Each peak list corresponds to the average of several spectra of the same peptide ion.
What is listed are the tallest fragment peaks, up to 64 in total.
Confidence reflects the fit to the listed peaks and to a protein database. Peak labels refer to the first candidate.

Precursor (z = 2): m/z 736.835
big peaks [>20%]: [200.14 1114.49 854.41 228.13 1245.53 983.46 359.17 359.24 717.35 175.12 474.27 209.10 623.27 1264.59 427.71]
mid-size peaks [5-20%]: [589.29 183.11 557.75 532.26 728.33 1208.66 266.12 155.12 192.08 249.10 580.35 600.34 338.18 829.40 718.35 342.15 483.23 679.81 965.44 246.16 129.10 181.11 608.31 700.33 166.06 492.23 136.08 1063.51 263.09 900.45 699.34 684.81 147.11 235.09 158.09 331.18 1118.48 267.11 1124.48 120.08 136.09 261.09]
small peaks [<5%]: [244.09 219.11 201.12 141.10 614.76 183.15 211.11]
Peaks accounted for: 175.12 [y1]; 246.16 [y2]; 359.24 [y3]; 474.27 [y4]; 589.29 [y5]; 717.35 [y6]; 854.41 [y7]; 427.71 [y7(2+)]; 983.46 [y8]; 492.23 [y8(2+)]; 1114.49 [y9]; 557.75 [y9(2+)]; 1245.53 [y10]; 623.27 [y10(2+)]; 679.81 [y11(2+)]; 228.13 [b2]; 359.17 [b3]; 158.09 [y1-17]; 699.34 [y6-18]; 700.33 [y6-17]; 965.44 [y8-18]; 483.23 [y8-18(2+)]; 614.76 [y10-17(2+)]; 211.11 [b2-17]; 342.15 [b3-17]; 200.14 [a2]; 331.18 [a3]; 728.33 [prec-17(2+)]; 235.09 [int. MM-28]; 244.09 [int. QD]; 249.10 [int. EH-18]; 261.09 [int. ME]; 263.09 [int. MM]; 266.12 [int. HQ]; 267.11 [int. EH]; 718.35 [y6 iso1]
ID: NLMMEHQDDLAR
Match probability: 0.99
Modifications: none
Theoretical neutral mass: 1471.6548 Da
Species: Escherichia coli

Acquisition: Organism of origin: Escherichia coli. Method used for fragmentation: HCD.